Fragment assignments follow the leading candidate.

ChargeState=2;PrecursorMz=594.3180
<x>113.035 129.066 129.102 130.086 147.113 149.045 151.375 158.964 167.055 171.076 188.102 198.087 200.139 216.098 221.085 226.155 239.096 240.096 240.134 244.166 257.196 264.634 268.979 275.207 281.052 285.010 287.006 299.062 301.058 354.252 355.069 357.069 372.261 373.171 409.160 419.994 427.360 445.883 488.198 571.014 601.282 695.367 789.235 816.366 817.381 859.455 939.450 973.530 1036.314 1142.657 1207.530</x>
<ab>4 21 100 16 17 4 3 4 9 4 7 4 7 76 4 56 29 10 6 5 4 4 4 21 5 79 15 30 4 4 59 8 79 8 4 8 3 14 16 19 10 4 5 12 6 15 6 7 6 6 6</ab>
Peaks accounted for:
ion	m/z
y1-18	129.102
y1-17	130.086
y1	147.113
a2	188.102
b2-18	198.087
b2	216.098
y2-18	257.196
y2	275.207
y3-18	354.252
y3	372.261
internal-DEK	373.171
internal-DEKD	488.198
b7	816.366
y7	859.455
Assignment: TNIDEKDPKK [99%]
Error: +1.8 ppm; Explained intensity: 44%; Source protein: BMP family ABC transporter substrate-binding protein (FUT82_12460, A0AAE6M7N3); Residues: 353-362; Measured neutral mass: 1186.621 Da

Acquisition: Sample details: material: cell pellet. The proteins underwent trypsin digestion. Analysis was carried out on Q Exactive.